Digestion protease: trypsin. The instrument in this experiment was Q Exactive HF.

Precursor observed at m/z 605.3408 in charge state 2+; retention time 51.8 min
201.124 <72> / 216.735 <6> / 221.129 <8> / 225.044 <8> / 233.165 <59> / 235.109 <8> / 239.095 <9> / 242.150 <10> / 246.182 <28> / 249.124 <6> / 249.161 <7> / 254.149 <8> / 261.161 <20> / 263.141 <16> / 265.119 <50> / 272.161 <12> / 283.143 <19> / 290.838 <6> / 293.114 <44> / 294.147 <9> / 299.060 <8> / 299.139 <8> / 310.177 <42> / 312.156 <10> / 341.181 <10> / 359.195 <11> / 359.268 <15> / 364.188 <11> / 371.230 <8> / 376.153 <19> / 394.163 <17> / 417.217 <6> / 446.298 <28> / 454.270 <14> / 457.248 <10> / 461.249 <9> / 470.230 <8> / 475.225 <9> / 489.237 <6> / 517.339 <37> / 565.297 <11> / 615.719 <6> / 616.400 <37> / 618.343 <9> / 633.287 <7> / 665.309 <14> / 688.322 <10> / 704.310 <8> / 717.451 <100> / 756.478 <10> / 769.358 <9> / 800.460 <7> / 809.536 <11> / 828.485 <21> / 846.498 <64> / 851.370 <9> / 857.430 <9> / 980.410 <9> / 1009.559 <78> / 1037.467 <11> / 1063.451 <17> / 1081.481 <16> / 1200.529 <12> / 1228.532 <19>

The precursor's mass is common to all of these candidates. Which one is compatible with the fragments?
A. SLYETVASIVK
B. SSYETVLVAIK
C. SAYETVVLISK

SLYETVASIVK, choice A. In terms of matched b and y ions, the counts are 10 for A, 0 for B and 0 for C.

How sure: high, 99%
Matched peaks:
| m/z | ion |
|---|---|
| 717.451 | y(7) |
| 1009.559 | y(9) |
| 201.124 | b(2) |
| 846.498 | y(8) |
| 265.119 | int(YE-CO) |
| 293.114 | int(YE) |
| 616.400 | y(6) |
| 517.339 | y(5) |
| 446.298 | y(4) |
| 246.182 | y(2) |
| 828.485 | y(8)-H2O |
| 376.153 | int(YET-H2O) |
| 394.163 | int(YET) |
| 359.268 | y(3) |
| 272.161 | int(TVA) |
| 359.195 | int(TVAS) |
| 364.188 | b(3) |
| 475.225 | b(4)-H2O |
| 254.149 | int(TVA-H2O) |
| 371.230 | int(VASI) |